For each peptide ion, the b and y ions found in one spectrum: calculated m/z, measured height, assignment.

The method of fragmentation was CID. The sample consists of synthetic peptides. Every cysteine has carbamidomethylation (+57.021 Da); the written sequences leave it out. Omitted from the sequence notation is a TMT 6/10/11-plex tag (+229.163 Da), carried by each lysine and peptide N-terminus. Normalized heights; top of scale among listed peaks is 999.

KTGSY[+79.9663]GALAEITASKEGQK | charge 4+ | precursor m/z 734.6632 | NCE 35
294.218	40	b1^2
344.742	70	b2^2
345.703	40	y4^2
373.252	70	b3^2
376.276	140	y1
378.901	10	y6^3
402.580	30	y7^3
416.768	30	b4^2
473.957	30	y9^3
504.334	40	y2
516.971	20	y10^3
524.332	90	y5^2
538.283	40	b5^2
540.650	20	y11^3
561.356	210	y3
566.794	90	b6^2
567.848	300	y6^2
578.345	30	y12^3
587.428	70	b1
602.312	300	b7^2
603.366	260	y7^2
621.031	40	y14^3
653.890	280	y8^2
658.854	360	b8^2
688.476	80	b2
690.398	210	y4
694.373	270	b9^2
710.432	999	y9^2
745.497	50	b3
749.418	70	b15^3
750.059	90	y17^3
758.894	220	b10^2
774.953	370	y10^2
783.742	20	y18^3
792.432	120	b16^3
810.472	539	y11^2
811.440	130	b17^3
815.436	200	b11^2
832.529	20	b4
854.126	50	b18^3
865.960	40	b12^2
867.014	150	y12^2
901.479	140	b13^2
902.533	140	y13^2
931.043	190	y14^2
944.995	30	b14^2
1047.656	40	y5
1052.558	50	y15^2
1075.559	30	b5
1096.074	40	y16^2
1123.624	10	b15^2
1124.585	110	y17^2
1132.580	10	b6
1134.688	40	y6
1175.109	20	y18^2
1188.145	20	b16^2
1203.618	20	b7
1205.725	40	y7
1306.773	20	y8
1316.702	10	b8

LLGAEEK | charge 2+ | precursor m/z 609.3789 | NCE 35
343.254	509	b1
376.276	400	y1
438.255	20	y6^2
456.338	529	b2
505.318	290	y2
513.360	180	b3
584.397	160	b4
634.361	180	y3
705.398	160	y4
713.440	230	b5
762.419	999	y5
842.482	220	b6
875.504	529	y6

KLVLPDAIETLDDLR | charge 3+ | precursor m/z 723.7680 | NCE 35
288.203	519	y2
294.218	90	b1^2
350.760	280	b2^2
400.294	689	b3^2
403.230	80	y3
456.836	689	b4^2
505.362	30	b5^2
518.257	40	y4
562.876	819	b6^2
587.428	70	b1
598.394	500	b7^2
629.320	80	y11^2
631.341	60	y5
654.936	260	b8^2
685.862	30	y12^2
700.512	60	b2
732.389	130	y6
769.982	190	b10^2
799.581	200	b3
826.524	40	b11^2
861.431	200	y7
884.037	340	b12^2
912.665	370	b4
941.551	999	b13^2
974.515	100	y8
998.093	50	b14^2
1045.552	300	y9
1124.744	40	b6
1160.579	50	y10
1195.781	40	b7
1257.632	400	y11
1308.865	40	b8
1370.716	90	y12
1437.908	10	b9
1469.785	10	y13

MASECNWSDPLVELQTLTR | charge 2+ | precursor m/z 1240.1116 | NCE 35
361.211	10	b1
432.248	30	b2
490.298	10	y4
519.280	20	b3
618.357	20	y5
648.322	50	b4
731.441	80	y6
808.353	30	b5
860.484	100	y7
922.396	70	b6
959.552	40	y8
1108.475	90	b7
1169.689	999	y10
1195.507	60	b8
1284.716	50	y11
1310.534	749	b9
1371.748	80	y12
1520.671	40	b11
1557.827	50	y13
1619.740	60	b12
1671.870	20	y14
1748.782	40	b13
1831.901	30	y15
1861.866	10	b14
1989.925	10	b15

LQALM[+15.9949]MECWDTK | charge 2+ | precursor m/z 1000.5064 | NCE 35
343.254	150	b1
376.276	200	y1
471.313	300	b2
477.323	999	y2
542.350	320	b3
592.350	140	y3
655.434	440	b4
673.293	10	y8^2
729.835	20	y9^2
778.430	150	y4
802.469	120	b5
829.383	20	y11^2
933.510	230	b6
938.460	400	y5
1062.552	160	b7
1067.503	200	y6
1198.543	280	y7
1222.583	60	b8
1345.579	150	y8
1408.662	50	b9
1458.663	100	y9
1523.689	430	b10
1529.700	80	y10
1624.737	50	b11
1657.759	60	y11